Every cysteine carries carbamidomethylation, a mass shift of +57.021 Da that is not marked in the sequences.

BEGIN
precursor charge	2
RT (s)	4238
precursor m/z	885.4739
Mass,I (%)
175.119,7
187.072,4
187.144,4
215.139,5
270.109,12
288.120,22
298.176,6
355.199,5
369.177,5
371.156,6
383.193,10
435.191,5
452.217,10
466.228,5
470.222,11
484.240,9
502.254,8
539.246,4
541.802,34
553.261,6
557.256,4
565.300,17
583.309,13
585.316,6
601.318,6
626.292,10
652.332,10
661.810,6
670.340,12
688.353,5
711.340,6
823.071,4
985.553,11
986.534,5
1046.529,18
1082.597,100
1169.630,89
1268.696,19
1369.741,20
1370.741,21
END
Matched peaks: 175.119 y1 +R, 1082.597 y10, 541.802 y10++, 1169.630 y11 +S, 585.316 y11++, 1268.696 y12 +V, 1369.741 y13 +T, 187.072 b2 +GE, 288.120 b3 +T, 502.254 b5 +IT, 601.318 b6 +V, 688.353 b7 +S, 270.109 b3-H2O, 383.193 b4-H2O, 484.240 b5-H2O, 583.309 b6-H2O, 670.340 b7-H2O, 187.144 TI-CO internal, 215.139 TI internal, 1370.741 y13 isotope
Top candidate: GETITVSPPAQTNSLVR [confident]
Modified residues: none
Chemical formula: C75H128N22O27
Intensity explained: 73%
Cleavages seen: 7 of 16
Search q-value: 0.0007
Protein match: Cle-1 (WBGene00096046, A0A2A6CIR4)
Residues: 524-540
Species: Pristionchus pacificus
Precursor neutral mass: 1768.933 Da
Stretches of unproven order: G1-E2, P8-V16

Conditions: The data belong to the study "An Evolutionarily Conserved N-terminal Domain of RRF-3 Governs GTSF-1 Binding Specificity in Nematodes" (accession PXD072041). The study's record names Caenorhabditis briggsae and Pristionchus pacificus. The sample: material: whole animals (gravid adults); genotype: wild type; treatment: IgG control (rabbit IgG); time: adult; extract: immunoprecipitation. Proteins were subjected to digestion with trypsin. Acquisition: HCD on Q Exactive Plus.